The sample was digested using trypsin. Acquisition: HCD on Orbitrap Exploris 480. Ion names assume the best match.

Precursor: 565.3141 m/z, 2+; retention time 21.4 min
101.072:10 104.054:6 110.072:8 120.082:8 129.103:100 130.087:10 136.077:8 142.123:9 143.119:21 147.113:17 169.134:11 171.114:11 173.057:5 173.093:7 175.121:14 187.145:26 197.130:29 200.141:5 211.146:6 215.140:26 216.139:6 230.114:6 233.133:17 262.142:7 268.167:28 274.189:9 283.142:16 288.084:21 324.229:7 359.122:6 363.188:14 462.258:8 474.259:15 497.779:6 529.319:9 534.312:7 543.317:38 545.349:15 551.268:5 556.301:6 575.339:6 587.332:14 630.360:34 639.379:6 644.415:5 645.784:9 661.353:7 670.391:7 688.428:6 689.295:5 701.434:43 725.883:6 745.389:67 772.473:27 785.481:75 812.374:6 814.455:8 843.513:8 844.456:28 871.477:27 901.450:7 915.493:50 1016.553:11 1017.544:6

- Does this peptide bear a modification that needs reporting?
  No reportable modification.

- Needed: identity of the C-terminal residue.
  Arginine (R).

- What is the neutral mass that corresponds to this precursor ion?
  The m/z less the proton mass (1.00728), all multiplied by 2, is 1128.614 Da.

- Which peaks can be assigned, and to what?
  [(175.121, "y1 +R"), (274.189, "y2 +V"), (630.360, "y6"), (745.389, "y7 +D"), (844.456, "y8 +V"), (915.493, "y9 +A"), (215.140, "b2 +LT"), (197.130, "b2-H2O"), (268.167, "b3-H2O"), (187.145, "a2")]

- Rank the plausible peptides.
  1. LTAVDGVAEVR (good, 90%)
Another precursor seems to contribute: DGDAAGVSIAVR, charge 2, m/z 565.79; its peaks: b2 173.057, b3 288.084, b4 359.122, y6 644.415, y7 701.434, y8 772.473, y9 843.513